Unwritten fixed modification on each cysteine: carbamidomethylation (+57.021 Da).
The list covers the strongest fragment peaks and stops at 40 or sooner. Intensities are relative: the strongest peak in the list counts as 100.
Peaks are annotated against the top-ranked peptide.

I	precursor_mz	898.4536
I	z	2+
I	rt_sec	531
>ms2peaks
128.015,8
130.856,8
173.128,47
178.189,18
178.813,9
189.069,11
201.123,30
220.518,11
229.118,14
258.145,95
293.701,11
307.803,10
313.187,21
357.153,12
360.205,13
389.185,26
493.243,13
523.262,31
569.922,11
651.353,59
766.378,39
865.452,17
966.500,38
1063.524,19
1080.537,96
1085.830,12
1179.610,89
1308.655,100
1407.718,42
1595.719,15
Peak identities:
a_2	173.128
int(GM)	189.069
b_2	201.123
int(VE)	229.118
b_3	258.145
b_4	389.185
y_4	523.262
y_5	651.353
y_6	766.378
y_7	865.452
y_8	966.500
y_9-NH3	1063.524
y_9	1080.537
y_10	1179.610
y_11	1308.655
y_12	1407.718
Rank 1: SIGMVEVNTVDKYQGR
Chance of being right: 0.99
Elemental formula: C76H126N22O26S
Intensity explained: 82%
Bonds covered: 11 of 15

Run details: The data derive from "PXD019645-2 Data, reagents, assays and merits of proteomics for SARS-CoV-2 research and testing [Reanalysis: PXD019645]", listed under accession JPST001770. Proteolysis: trypsin. Spectra from Orbitrap Fusion Lumos.